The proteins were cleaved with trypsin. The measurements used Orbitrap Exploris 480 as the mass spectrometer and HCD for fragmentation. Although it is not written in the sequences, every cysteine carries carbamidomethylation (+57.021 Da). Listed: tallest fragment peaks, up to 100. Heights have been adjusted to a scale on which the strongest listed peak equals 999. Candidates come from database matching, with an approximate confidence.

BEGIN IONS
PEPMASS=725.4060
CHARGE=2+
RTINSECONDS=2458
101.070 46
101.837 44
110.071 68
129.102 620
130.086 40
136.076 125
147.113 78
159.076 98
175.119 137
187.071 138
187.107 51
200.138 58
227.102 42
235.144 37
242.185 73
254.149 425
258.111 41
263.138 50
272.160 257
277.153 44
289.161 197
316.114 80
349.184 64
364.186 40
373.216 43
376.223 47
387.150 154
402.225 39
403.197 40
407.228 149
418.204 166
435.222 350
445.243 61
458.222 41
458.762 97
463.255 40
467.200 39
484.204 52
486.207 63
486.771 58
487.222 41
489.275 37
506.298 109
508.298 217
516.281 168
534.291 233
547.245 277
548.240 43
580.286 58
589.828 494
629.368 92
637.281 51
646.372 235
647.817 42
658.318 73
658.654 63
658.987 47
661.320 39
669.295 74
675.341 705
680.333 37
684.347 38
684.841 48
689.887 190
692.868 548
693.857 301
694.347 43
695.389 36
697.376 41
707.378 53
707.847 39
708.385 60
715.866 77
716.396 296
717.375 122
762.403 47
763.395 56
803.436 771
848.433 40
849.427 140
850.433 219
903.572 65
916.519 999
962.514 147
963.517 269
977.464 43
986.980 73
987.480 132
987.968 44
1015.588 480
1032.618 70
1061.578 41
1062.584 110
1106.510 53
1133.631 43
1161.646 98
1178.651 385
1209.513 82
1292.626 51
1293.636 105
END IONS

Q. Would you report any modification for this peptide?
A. None to report.

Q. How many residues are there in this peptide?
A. Number of residues: 13.

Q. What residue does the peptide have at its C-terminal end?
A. That is arginine (R).

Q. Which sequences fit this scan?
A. ASIYVLKKEEGGR
Confidence: high

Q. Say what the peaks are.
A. 175.119 y(1), 289.161 y(3), 418.204 y(4), 547.245 y(5), 675.341 y(6), 803.436 y(7), 402.225 y(7)++, 916.519 y(8), 458.762 y(8)++, 1015.588 y(9), 508.298 y(9)++, 1178.651 y(10), 589.828 y(10)++, 646.372 y(11)++, 689.887 y(12)++, 159.076 b(2), 272.160 b(3), 435.222 b(4), 534.291 b(5), 903.572 b(8), 1161.646 b(10), 658.318 y(6)-NH3, 254.149 b(3)-H2O, 516.281 b(5)-H2O, 629.368 b(6)-H2O, 407.228 a(4), 506.298 a(5), 716.396 precursor-H2O++, 235.144 internal YV-CO, 242.185 internal LK, 263.138 internal YV, 277.153 internal IY, 364.186 internal SIY, 376.223 internal IYV, 463.255 internal SIYV, 136.076 imm Y
Apparently also in the isolation window: GEEAVISADDSKVK, 2+, precursor 724.37. Ions: 147.113 y(1), 187.071 b(2), 316.114 b(3), 387.150 b(4), 762.403 y(7), 849.427 y(8), 962.514 y(9), 1061.578 y(10)